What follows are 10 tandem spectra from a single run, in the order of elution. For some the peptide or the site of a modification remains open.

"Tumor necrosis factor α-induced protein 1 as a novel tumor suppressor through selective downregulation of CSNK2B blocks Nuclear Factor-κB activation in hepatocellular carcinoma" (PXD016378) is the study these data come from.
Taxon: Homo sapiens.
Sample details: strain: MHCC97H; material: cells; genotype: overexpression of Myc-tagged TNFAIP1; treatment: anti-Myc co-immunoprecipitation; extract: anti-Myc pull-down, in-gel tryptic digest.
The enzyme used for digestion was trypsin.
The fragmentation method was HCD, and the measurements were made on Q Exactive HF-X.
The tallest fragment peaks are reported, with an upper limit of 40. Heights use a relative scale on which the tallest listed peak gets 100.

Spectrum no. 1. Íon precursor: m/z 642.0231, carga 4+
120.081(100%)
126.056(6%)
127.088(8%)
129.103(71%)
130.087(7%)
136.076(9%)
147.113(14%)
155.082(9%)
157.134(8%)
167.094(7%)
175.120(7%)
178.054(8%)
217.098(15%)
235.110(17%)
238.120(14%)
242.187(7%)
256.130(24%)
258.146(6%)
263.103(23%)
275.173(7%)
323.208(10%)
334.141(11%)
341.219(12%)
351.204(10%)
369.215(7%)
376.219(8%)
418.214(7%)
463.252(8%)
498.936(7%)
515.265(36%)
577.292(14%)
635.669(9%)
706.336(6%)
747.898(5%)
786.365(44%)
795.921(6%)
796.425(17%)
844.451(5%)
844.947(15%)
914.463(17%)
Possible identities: not identified

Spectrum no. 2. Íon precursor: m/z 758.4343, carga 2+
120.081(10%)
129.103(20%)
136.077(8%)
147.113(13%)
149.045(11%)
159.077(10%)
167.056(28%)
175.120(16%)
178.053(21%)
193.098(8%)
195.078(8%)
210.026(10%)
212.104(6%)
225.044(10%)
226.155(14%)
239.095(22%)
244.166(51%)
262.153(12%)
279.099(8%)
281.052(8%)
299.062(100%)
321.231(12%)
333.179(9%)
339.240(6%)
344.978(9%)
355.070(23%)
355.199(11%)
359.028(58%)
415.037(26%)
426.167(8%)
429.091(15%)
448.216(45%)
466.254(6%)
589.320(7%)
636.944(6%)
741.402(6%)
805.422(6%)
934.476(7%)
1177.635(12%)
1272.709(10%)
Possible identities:
- KPLPDH[Carbamidomethyl]VSIVEPK [25%]
- KPLPD[Carbamidomethyl]HVSIVEPK [10%]
The site of the modification is ambiguous.
Identified fragments (best match): 147.113 y1 | 244.166 y2 | 1177.635 y10 | 589.320 y10(2+) | 226.155 b2 | 339.240 b3 | 466.254 b8(2+) | 1272.709 b11 | 129.103 y1-H2O | 355.199 y3-H2O | 321.231 b3-H2O

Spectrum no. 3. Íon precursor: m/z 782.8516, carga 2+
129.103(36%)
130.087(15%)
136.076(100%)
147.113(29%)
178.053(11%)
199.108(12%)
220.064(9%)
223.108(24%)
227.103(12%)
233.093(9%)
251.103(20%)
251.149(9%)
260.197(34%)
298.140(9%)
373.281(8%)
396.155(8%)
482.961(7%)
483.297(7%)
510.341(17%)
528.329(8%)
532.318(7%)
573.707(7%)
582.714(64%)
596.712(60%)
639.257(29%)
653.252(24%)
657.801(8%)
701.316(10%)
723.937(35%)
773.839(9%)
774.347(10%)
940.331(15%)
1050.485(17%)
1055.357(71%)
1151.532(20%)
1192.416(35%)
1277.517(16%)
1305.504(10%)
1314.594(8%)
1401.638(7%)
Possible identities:
- YSYTSNSDDHLLK and a sodium ion in place of a proton (+21.982 Da), position not fixed by the fragments [90%]
Organism: Homo sapiens
Identified fragments: 147.113 y1 | 260.197 y2 | 373.281 y3 | 510.341 y4 | 1050.485 y9 | 1151.532 y10 | 1314.594 y11 | 657.801 y11(2+) | 1401.638 y12 | 701.316 y12(2+) | 251.103 b2 | 940.331 b8 | 1055.357 b9 | 1192.416 b10 | 596.712 b10(2+) | 1305.504 b11 | 653.252 b11(2+) | 129.103 y1-H2O | 130.087 y1-NH3 | 233.093 b2-H2O | 396.155 b3-H2O | 223.108 a2 | 773.839 precursor-H2O(2+) | 251.149 internal HL | 136.076 imm Y | 774.347 precursor-H2O(2+)+i

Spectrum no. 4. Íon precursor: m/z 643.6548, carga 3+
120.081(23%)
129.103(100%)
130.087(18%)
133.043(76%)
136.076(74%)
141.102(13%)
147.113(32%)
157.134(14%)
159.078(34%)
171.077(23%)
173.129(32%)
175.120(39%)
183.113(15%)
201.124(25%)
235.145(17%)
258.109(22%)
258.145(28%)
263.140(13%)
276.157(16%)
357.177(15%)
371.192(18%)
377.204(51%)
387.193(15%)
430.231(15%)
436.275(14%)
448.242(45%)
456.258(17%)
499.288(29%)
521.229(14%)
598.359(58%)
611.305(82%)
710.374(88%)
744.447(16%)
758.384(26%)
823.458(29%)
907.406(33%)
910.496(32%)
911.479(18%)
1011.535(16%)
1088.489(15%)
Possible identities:
- KIAE[Carbamidomethyl]VC[Carbamidomethyl]C[Carbamidomethyl]TSIVYATEK [30%]
- KLAE[Carbamidomethyl]VC[Carbamidomethyl]C[Carbamidomethyl]TSIVYATEK [30%]
- [Carbamidomethyl]-KIAEVC[Carbamidomethyl]C[Carbamidomethyl]TSIVYATEK [15%]
Identified fragments (best match): 147.113 y1 | 276.157 y2 | 377.204 y3 | 448.242 y4 | 611.305 y5 | 710.374 y6 | 823.458 y7 | 910.496 y8 | 1011.535 y9 | 499.288 b4 | 598.359 b5 | 758.384 b6 | 129.103 y1-H2O | 130.087 y1-NH3 | 258.145 y2-H2O | 430.231 y4-H2O | 1088.489 b9-H2O | 173.129 internal SI-CO | 183.113 internal SI-H2O | 201.124 internal SI | 235.145 internal VY-CO | 258.109 internal AE[Carbamidomethyl] | 263.140 internal VY | 357.177 internal AE[Carbamidomethyl]V | 371.192 internal IAE[Carbamidomethyl] | 133.043 imm C(cam) | 136.076 imm Y

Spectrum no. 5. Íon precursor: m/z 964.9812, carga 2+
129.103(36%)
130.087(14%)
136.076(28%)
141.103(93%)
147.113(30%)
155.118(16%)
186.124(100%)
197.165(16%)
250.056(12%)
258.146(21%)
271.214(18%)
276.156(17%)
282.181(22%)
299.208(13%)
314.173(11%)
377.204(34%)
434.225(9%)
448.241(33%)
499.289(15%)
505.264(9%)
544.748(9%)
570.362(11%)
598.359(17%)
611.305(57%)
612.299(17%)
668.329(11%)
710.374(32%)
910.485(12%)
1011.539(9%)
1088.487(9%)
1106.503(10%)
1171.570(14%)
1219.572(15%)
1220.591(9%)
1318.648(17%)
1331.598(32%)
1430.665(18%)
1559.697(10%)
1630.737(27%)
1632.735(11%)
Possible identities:
- [Carbamidomethyl]-KIAEVC[Carbamidomethyl]C[Carbamidomethyl]TSIVYATEK [40%]
- [Carbamidomethyl]-KLAEVC[Carbamidomethyl]C[Carbamidomethyl]TSIVYATEK [40%]
- K[Carbamidomethyl]IAEVC[Carbamidomethyl]C[Carbamidomethyl]TSIVYATEK [10%]
Identified fragments (best match): 147.113 y1 | 276.156 y2 | 377.204 y3 | 448.241 y4 | 611.305 y5 | 710.374 y6 | 910.485 y8 | 1011.539 y9 | 1171.570 y10 | 1331.598 y11 | 1430.665 y12 | 1630.737 y14 | 186.124 b1 | 299.208 b2 | 499.289 b4 | 598.359 b5 | 1106.503 b9 | 1318.648 b11 | 129.103 y1-H2O | 130.087 y1-NH3 | 258.146 y2-H2O | 282.181 b2-NH3 | 1088.487 b9-H2O | 544.748 b9-H2O(2+) | 271.214 a2 | 570.362 a5 | 314.173 internal IAE | 136.076 imm Y

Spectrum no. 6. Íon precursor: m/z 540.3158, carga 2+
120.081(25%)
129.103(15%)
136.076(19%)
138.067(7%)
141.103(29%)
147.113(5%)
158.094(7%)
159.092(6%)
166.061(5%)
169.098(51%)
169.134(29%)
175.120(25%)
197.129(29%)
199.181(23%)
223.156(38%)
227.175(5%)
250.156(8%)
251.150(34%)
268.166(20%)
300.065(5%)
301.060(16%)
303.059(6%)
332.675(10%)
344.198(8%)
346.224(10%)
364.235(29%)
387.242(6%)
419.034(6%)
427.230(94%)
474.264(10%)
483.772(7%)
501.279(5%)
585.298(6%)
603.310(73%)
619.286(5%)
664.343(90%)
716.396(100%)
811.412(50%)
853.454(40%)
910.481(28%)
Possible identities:
- LLHIEE[Carbamidomethyl]LR [65%]
- LLHIE[Carbamidomethyl]ELR [5%]
The site of the modification is ambiguous.
Identified fragments (best match): 175.120 y1 | 474.264 y3 | 603.310 y4 | 716.396 y5 | 853.454 y6 | 427.230 y6(2+) | 483.772 y7(2+) | 227.175 b2 | 364.235 b3 | 158.094 y1-NH3 | 585.298 y4-H2O | 346.224 b3-H2O | 199.181 a2 | 223.156 internal LH-CO | 251.150 internal LH

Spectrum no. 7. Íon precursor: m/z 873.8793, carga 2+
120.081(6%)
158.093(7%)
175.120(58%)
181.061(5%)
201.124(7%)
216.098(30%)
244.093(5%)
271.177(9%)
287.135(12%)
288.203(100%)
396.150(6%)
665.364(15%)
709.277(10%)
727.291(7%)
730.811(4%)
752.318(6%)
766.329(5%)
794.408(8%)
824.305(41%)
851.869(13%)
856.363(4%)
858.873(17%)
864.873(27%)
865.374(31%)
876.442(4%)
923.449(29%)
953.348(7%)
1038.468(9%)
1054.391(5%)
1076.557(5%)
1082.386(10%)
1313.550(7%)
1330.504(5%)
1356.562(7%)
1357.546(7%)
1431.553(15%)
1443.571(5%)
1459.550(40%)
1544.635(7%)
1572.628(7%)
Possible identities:
- SQASPSEDEETFELR, carrying a sodium ion in place of a proton (+21.982 Da) at an undetermined site [90%]
Organism: Homo sapiens
Identified fragments: 175.120 y1 | 288.203 y2 | 665.364 y5 | 794.408 y6 | 923.449 y7 | 1038.468 y8 | 730.811 y12(2+) | 766.329 y13(2+) | 216.098 b2 | 287.135 b3 | 709.277 b7 | 824.305 b8 | 953.348 b9 | 1082.386 b10 | 1330.504 b12 | 1459.550 b13 | 1572.628 b14 | 158.093 y1-NH3 | 271.177 y2-NH3 | 1356.562 y11-NH3 | 1054.391 a10 | 1431.553 a13 | 1544.635 a14 | 864.873 precursor-H2O(2+) | 120.081 imm F | 865.374 precursor-H2O(2+)+i

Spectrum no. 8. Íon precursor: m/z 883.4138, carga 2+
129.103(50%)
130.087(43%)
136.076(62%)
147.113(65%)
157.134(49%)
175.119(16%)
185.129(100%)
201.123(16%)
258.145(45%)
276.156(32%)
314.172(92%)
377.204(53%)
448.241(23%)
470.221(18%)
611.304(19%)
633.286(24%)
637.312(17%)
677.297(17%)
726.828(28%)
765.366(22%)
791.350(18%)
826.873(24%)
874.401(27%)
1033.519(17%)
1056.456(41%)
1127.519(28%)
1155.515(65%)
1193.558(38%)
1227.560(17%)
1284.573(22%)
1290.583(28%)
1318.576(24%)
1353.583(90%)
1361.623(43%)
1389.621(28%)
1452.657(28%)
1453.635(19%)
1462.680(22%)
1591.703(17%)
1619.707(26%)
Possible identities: unidentified

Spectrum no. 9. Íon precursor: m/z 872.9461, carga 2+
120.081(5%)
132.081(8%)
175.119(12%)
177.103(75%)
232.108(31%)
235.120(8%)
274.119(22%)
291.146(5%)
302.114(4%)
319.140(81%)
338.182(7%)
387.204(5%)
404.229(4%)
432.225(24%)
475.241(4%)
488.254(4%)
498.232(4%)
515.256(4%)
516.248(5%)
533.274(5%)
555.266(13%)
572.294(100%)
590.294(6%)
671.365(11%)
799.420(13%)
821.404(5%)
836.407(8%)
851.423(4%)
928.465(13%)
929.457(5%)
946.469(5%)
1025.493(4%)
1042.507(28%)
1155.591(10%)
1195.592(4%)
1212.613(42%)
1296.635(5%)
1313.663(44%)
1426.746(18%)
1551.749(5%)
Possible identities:
- [Carbamidomethyl]-FNLTGLNEQVPHYR [70%]
Identified fragments: 175.119 y1 | 338.182 y2 | 475.241 y3 | 572.294 y4 | 671.365 y5 | 799.420 y6 | 928.465 y7 | 1042.507 y8 | 1155.591 y9 | 1212.613 y10 | 1313.663 y11 | 1426.746 y12 | 319.140 b2 | 432.225 b3 | 533.274 b4 | 590.294 b5 | 946.469 b8 | 555.266 y4-NH3 | 1195.592 y10-NH3 | 1296.635 y11-NH3 | 302.114 b2-NH3 | 516.248 b4-NH3 | 177.103 a1 | 291.146 a2 | 404.229 a3 | 235.120 internal PH | 120.081 imm F

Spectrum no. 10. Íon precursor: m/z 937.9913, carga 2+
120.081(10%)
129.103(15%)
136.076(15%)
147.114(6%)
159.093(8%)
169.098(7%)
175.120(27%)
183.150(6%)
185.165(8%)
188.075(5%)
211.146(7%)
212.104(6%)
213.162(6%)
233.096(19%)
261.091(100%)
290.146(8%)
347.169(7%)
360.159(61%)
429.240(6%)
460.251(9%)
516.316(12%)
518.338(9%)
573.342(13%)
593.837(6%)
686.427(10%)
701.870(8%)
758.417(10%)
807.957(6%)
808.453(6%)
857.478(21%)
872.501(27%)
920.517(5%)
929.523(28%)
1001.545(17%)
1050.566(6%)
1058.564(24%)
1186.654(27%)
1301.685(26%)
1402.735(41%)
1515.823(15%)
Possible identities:
- MEVLTDKEGWILID[Carbamidomethyl]R [75%]
Identified fragments: 175.120 y1 | 347.169 y2 | 460.251 y3 | 573.342 y4 | 686.427 y5 | 872.501 y6 | 929.523 y7 | 1058.564 y8 | 1186.654 y9 | 593.837 y9(2+) | 1301.685 y10 | 1402.735 y11 | 701.870 y11(2+) | 1515.823 y12 | 758.417 y12(2+) | 807.957 y13(2+) | 261.091 b2 | 360.159 b3 | 233.096 a2 | 185.165 internal VL-CO | 213.162 internal VL | 159.093 imm W | 808.453 y13(2+)+i